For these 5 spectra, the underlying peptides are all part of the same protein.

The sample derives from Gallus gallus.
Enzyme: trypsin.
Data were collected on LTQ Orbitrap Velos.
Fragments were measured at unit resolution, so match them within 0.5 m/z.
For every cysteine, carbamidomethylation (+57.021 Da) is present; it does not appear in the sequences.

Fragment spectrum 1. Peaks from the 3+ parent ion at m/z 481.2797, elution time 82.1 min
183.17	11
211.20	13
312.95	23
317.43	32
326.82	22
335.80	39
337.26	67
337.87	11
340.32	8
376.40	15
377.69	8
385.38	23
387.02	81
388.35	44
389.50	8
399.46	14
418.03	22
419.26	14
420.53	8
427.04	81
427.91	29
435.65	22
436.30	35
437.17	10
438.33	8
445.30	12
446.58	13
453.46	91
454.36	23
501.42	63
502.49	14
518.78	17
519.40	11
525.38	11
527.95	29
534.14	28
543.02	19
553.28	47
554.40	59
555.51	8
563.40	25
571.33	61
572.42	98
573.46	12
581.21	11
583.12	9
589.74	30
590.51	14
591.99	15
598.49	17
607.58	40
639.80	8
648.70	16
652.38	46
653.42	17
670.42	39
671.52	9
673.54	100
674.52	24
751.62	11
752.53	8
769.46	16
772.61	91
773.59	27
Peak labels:
* 211.20 = b2-H2O
* 317.43 = y3
* 337.26 = y7++
* 340.32 = b3-H2O
* 385.38 = b7++
* 387.02 = y8++
* 388.35 = y4
* 389.50 = y4 isotope
* 427.04 = b8-H2O++
* 501.42 = y5
* 502.49 = y5 isotope
* 527.95 = b10++
* 543.02 = y11++
* 554.40 = y6-H2O or b11-H2O++
* 563.40 = b11++
* 571.33 = b5
* 572.42 = y6
* 573.46 = y6 isotope
* 591.99 = b12++
* 607.58 = y12++
* 648.70 = b13++ or y13-NH3++
* 652.38 = b6-H2O
* 670.42 = b6
* 671.52 = b6 isotope
* 673.54 = y7
* 674.52 = y7 isotope
* 769.46 = b7
* 772.61 = y8
* 773.59 = y8 isotope
What it could be:
- EVENVVVTALAGLK	99%

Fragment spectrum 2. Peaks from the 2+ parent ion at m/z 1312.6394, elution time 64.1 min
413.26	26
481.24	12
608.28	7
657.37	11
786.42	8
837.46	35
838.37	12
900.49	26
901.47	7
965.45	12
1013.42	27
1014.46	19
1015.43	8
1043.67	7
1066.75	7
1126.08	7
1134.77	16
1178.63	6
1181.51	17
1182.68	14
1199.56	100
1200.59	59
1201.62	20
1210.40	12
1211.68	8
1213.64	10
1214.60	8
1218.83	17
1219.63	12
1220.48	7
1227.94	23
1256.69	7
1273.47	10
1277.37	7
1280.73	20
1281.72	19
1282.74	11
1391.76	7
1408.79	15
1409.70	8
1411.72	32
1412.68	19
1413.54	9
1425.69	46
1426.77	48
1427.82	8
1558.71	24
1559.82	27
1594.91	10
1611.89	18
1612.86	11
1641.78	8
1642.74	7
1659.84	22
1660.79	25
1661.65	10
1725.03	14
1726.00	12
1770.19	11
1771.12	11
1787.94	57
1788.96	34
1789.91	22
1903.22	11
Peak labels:
* 413.26 = y3
* 608.28 = b5
* 657.37 = y5
* 786.42 = y6
* 837.46 = b7
* 838.37 = b7 isotope
* 900.49 = y7
* 901.47 = y7 isotope
* 965.45 = b8
* 1013.42 = y8
* 1014.46 = y8 isotope
* 1134.77 = y18++
* 1181.51 = y9-H2O
* 1182.68 = y9-H2O isotope
* 1199.56 = y9
* 1200.59 = y9 isotope
* 1213.64 = b10
* 1214.60 = b10 isotope
* 1218.83 = y19-H2O++
* 1227.94 = y19++
* 1408.79 = b12-NH3
* 1409.70 = b12-NH3 isotope
* 1411.72 = y11
* 1412.68 = y11 isotope
* 1425.69 = b12
* 1426.77 = b12 isotope
* 1558.71 = y12
* 1559.82 = y12 isotope
* 1594.91 = b13-NH3
* 1611.89 = b13
* 1612.86 = b13 isotope
* 1641.78 = y13-H2O
* 1659.84 = y13
* 1660.79 = y13 isotope
* 1725.03 = b14
* 1726.00 = b14 isotope
* 1787.94 = y14
* 1788.96 = y14 isotope
What it could be:
- GIWHNNDKTFLVWINEEDHTR	99%

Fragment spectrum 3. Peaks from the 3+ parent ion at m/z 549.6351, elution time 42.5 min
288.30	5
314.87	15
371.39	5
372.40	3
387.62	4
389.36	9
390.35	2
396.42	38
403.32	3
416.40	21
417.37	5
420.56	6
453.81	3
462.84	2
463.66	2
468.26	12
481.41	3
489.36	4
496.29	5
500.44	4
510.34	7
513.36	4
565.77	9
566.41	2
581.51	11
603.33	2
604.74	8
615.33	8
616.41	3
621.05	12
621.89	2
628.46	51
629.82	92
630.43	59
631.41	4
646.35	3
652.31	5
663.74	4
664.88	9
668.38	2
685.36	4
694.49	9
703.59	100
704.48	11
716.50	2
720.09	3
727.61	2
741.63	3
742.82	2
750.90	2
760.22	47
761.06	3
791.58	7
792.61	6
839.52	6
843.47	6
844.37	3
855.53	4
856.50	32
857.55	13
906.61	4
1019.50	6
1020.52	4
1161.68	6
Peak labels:
* 314.87 = y5++
* 389.36 = b3
* 390.35 = b3 isotope
* 396.42 = y6++
* 416.40 = y3
* 417.37 = y3 isotope
* 453.81 = y7++
* 468.26 = b4-H2O
* 489.36 = y8++
* 510.34 = b9++
* 513.36 = y4-H2O
* 566.41 = b5-NH3
* 581.51 = y10++
* 621.05 = y11-H2O++
* 628.46 = y5
* 629.82 = y11++
* 694.49 = y12-H2O++
* 703.59 = y12++
* 741.63 = b7
* 760.22 = y13++
* 791.58 = y6
* 839.52 = b8-NH3
* 856.50 = b8
* 857.55 = b8 isotope
* 906.61 = y7
* 1161.68 = y10
What it could be:
- KLFPPSADYPDLRK	99%

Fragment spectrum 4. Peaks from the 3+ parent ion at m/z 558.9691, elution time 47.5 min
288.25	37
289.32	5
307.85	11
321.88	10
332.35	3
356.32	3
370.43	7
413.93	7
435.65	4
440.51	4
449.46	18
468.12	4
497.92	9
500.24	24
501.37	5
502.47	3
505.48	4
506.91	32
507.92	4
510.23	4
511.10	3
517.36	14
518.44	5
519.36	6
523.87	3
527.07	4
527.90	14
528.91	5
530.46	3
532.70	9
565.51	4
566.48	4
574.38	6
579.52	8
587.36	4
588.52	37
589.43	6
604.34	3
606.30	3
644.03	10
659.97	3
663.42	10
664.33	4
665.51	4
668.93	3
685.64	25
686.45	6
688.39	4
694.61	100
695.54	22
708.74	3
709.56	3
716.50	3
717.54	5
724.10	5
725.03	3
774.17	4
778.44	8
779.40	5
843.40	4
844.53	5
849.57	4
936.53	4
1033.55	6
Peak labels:
* 288.25 = y2
* 321.88 = b5++
* 413.93 = b7++
* 449.46 = b8++
* 497.92 = b9-H2O++
* 500.24 = y4
* 501.37 = y4 isotope
* 506.91 = b9++
* 517.36 = y9++ or a4
* 579.52 = b10-H2O++
* 588.52 = b10++
* 663.42 = y5
* 664.33 = y5 isotope
* 685.64 = b12-H2O++
* 694.61 = b12++
* 778.44 = y6
* 779.40 = y6 isotope
* 849.57 = y7
* 936.53 = y8
* 1033.55 = y9
What it could be:
- RKLFPPSADYPDLR	99%

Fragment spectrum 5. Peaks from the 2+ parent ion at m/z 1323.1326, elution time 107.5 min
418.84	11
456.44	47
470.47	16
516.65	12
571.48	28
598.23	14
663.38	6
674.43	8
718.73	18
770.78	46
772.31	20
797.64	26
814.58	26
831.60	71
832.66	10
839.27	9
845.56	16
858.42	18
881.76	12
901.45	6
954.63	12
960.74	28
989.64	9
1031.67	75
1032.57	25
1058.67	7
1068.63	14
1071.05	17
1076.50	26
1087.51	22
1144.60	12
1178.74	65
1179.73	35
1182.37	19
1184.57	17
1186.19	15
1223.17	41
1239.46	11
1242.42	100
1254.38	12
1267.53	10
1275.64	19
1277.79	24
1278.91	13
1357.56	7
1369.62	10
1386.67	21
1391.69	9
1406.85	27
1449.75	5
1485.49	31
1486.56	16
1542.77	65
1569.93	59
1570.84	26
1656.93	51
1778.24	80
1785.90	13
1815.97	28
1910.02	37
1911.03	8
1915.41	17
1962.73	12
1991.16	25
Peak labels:
* 456.44 = y4
* 470.47 = b5-H2O
* 571.48 = y5
* 814.58 = y7-NH3
* 831.60 = y7
* 832.66 = y7 isotope
* 960.74 = y8
* 989.64 = b10
* 1031.67 = y9
* 1032.57 = y9 isotope
* 1058.67 = b11-H2O
* 1076.50 = b11
* 1178.74 = y10
* 1179.73 = y10 isotope
* 1223.17 = y22++
* 1239.46 = b12
* 1277.79 = y11
* 1278.91 = y11 isotope
* 1406.85 = y12
* 1449.75 = b14-H2O
* 1569.93 = y13
* 1570.84 = y13 isotope
* 1656.93 = y14
* 1785.90 = y15
* 1910.02 = b18-H2O
* 1911.03 = b18-H2O isotope
What it could be:
- TVGMVAGDEESYEVFAEIFDPVIK	99%

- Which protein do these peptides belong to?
  Creatine kinase S-type, mitochondrial (CKMT2, P11009).

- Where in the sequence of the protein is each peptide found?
  RKLFPPSADYPDLR (45-58), KLFPPSADYPDLRK (46-59), TVGMVAGDEESYEVFAEIFDPVIK (105-128), EVENVVVTALAGLK (187-200), GIWHNNDKTFLVWINEEDHTR (250-270).

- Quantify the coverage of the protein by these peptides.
  That is 74 of 419 residues, so 18%.